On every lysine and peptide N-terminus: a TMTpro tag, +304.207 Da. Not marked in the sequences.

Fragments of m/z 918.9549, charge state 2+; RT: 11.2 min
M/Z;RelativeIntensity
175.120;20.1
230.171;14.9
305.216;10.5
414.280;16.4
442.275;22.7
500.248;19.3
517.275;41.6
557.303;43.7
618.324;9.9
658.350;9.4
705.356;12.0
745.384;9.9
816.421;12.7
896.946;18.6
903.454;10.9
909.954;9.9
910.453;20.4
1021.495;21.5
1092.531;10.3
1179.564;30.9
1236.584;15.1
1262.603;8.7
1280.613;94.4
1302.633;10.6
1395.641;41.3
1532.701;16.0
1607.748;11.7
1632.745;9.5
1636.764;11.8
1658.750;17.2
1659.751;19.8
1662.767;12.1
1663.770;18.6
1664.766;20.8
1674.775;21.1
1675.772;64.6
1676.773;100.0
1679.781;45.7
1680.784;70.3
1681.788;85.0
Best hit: HDTSASTQSTPASSR (99%)
Mods: only the fixed ones | Chemical formula: C67[13C]7H122N22[15N]2O30 | Calculated mass: 1835.8934 Da | Mass error: +1.0 ppm | Intensity explained: 46% | Cleavages seen: 10 of 14 | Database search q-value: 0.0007 | Source protein: Spectrin beta chain, non-erythrocytic 1 (Sptbn1, Q62261) | Protein's organism: Mus musculus
Peak assignments:
ion	m/z
y1	175.120
cleaved tag	305.216
a1	414.280
b1	442.275
y5-NH3	500.248
y5	517.275
b2	557.303
y6	618.324
b3	658.350
y7	705.356
b4	745.384
b5	816.421
b6	903.454
precursor-H2O^2	909.954
precursor-H2O^2+i	910.453
y10	1021.495
y11	1092.531
y12	1179.564
y13-H2O	1262.603
y13	1280.613
b10-H2O	1302.633
y14	1395.641

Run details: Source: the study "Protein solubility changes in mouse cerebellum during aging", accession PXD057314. Sample: Mus musculus. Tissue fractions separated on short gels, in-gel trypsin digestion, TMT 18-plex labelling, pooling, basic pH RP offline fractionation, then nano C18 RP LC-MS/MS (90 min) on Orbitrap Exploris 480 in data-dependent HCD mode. Recorded for this sample: run type: fraction series; material: cerebellum; fraction: 30. Protease for the digest: trypsin. For these measurements the instrument was Orbitrap Exploris 480 and fragmentation was done by HCD.